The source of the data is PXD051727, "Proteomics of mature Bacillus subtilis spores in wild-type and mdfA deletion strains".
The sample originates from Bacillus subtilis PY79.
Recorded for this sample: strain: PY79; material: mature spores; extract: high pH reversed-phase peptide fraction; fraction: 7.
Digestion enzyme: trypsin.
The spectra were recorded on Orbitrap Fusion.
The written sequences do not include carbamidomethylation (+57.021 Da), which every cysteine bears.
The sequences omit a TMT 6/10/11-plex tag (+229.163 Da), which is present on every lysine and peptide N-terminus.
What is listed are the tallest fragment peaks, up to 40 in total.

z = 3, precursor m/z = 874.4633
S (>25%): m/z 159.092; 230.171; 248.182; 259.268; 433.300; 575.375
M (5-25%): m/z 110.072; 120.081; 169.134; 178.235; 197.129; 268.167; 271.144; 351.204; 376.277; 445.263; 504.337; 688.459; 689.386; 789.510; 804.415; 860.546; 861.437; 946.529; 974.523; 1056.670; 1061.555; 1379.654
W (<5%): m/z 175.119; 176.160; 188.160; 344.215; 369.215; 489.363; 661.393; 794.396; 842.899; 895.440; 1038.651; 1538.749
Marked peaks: y1 376.277 | y2 433.300 | y3 504.337 | y4 575.375 | y5 688.459 | y6 789.510 | y7 860.546 | y9 1056.670 | b1 344.215 | b2 445.263 | b4 689.386 | b5 804.415 | b6 861.437 | b7 974.523 | b8 1061.555 | b11 1379.654 | y9-H2O 1038.651 | a4 661.393 | a7 946.529 | int PV-CO 169.134 | int PV 197.129 | int PVA 268.167 | int PVAT 369.215 | imm(F) 120.081 | imm(W) 159.092 | cleaved tag 230.171
Rank 1: NTPFN[Deamidated]GISCTGWPVATIAAGK (0.99)
Molecular formula: C112[13C]8H187N27[15N]2O34S
Theoretical neutral mass: 2620.3725 Da
Backbone bonds with an ion: 16 of 20
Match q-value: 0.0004
Precursor neutral mass: 2620.368 Da